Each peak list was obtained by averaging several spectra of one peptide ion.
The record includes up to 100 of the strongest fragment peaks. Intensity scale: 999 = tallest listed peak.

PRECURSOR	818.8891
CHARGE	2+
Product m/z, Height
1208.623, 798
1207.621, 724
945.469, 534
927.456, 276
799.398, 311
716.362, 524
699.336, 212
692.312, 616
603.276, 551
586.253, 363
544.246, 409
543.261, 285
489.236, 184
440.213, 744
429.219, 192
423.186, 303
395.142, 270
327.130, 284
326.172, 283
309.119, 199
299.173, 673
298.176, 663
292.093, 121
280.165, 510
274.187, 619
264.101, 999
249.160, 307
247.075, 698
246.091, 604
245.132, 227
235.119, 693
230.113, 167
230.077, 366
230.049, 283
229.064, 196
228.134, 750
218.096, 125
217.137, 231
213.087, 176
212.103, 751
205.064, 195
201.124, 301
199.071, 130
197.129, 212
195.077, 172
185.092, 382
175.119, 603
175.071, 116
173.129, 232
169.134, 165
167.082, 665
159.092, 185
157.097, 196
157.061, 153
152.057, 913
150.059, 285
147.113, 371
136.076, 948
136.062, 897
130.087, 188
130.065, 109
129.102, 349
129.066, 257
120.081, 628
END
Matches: {"NPDLYLTQPSLMNM": "99%"}
Mods: none
Formula: C71H113N17O23S2
Calculated mass: 1635.7637 Da
Matched intensity: 45%
Bond coverage: 9 of 13
Source protein: Phosphoethanolamine transferase EptC (eptC, P0CB39)
Position in protein: 303-316
Taxon: Escherichia coli
Peak labels: 136.076 -> immonium Y, 150.059 -> y1, 195.077 -> b2-NH3, 212.103 -> b2, 246.091 -> y2-H2O, 247.075 -> y2-NH3, 264.101 -> y2, 280.165 -> int(PSL-H2O), 298.176 -> int(PSL), 309.119 -> b3-H2O, 326.172 -> int(PDL), 327.130 -> b3, 395.142 -> y3, 423.186 -> b4-NH3, 429.219 -> int(PSLM), 440.213 -> b4, 489.236 -> int(PDLY), 543.261 -> int(PSLMN), 586.253 -> b5-NH3, 603.276 -> b5, 692.312 -> y6, 699.336 -> b6-NH3, 716.362 -> b6, 799.398 -> b7-H2O, 927.456 -> b8-H2O, 945.469 -> b8

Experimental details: organism=Escherichia coli. Fragmentation: HCD.